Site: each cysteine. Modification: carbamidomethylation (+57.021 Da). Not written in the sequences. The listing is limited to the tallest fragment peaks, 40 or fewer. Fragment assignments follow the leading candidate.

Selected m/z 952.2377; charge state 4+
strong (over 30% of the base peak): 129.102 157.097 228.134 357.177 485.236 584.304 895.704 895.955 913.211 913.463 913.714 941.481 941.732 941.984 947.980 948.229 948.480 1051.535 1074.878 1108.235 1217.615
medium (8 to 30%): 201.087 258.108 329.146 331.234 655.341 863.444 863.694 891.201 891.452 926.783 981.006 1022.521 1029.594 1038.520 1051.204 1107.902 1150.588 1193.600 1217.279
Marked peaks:
331.234  y3 +LAK
1029.594  y10
1051.204  y28+++
1074.878  y29+++ +A
1107.902  y30+++ +V
1150.588  y31+++ +Q
1193.600  y32+++ +E
1217.279  y33+++ +A
913.211  y33++++
157.097  b1 +[+43.0058]-I
228.134  b2 +A
357.177  b3 +E
485.236  b4 +Q
584.304  b5 +V
655.341  b6 +A
129.102  a1
947.980  p-NH3++++
329.146  internal AEQ
913.463  y33++++ 13C
913.714  y33++++ 13C2
948.229  p-NH3++++ 13C
948.480  p-NH3++++ 13C2
1051.535  y28+++ 13C
1108.235  y30+++ 13C
1217.615  y33+++ 13C
Proposed sequence: [+43.0058]-IAEQVASFQEEKSKLDAEVSKWDDSGNDIIVLAK, tentative, 60%

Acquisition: The analysed material came from Homo sapiens. Sample conditions: clinical group: histologically normal; time: fetal; material: ovary; extract: basic reversed-phase peptide fractionation; method: basic reversed-phase fractionation, LTQ Orbitrap Velos; fraction: 22. Proteolytic enzyme: trypsin. Fragmentation used: HCD.